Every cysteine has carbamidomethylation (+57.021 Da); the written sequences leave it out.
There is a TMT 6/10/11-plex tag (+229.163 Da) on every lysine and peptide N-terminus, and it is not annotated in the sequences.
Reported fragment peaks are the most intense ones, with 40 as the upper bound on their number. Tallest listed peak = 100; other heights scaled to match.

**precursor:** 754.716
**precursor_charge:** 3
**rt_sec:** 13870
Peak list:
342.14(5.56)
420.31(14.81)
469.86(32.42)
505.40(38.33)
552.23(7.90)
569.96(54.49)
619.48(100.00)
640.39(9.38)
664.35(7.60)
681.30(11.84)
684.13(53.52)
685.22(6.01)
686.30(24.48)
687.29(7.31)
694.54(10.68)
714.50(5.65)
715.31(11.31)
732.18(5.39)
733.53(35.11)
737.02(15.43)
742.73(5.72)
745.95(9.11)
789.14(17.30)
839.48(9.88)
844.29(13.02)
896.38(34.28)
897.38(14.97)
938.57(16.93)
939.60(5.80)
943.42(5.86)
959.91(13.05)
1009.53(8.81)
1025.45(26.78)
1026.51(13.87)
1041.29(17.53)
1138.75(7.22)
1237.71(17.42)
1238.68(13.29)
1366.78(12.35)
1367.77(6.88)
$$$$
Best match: IEPAQAVAEVEPLPEDYY, 90%
Modifications: only the fixed ones
Elemental formula: C101[13C]4H157N20[15N]O34
Calculated monoisotopic mass: 2261.1306 Da
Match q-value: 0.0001
Source protein: Dynactin subunit 4 (Dctn4, Q9QUR2)
Taxon: Rattus norvegicus
Fragment assignments: 420.31: b6²⁺ | 469.86: b7²⁺ | 505.40: b8²⁺ | 569.96: b9²⁺ | 619.48: b10²⁺ | 640.39: b4 | 684.13: b11²⁺ | 686.30: y5 | 687.29: y5 M+1 | 789.14: b13²⁺ | 839.48: b6 | 896.38: y7 | 897.38: y7 M+1 | 938.57: b7 | 939.60: b7 M+1 | 959.91: b16²⁺ | 1009.53: b8 | 1025.45: y8 | 1026.51: y8 M+1 | 1041.29: b17²⁺ | 1138.75: b9 | 1237.71: b10 | 1238.68: b10 M+1 | 1366.78: b11 | 1367.77: b11 M+1

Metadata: The sample was taken from Rattus norvegicus. The proteins were cleaved with trypsin. Instrument = Orbitrap Fusion Lumos; fragmentation = CID. Expect fragment mass errors of up to 0.5 m/z.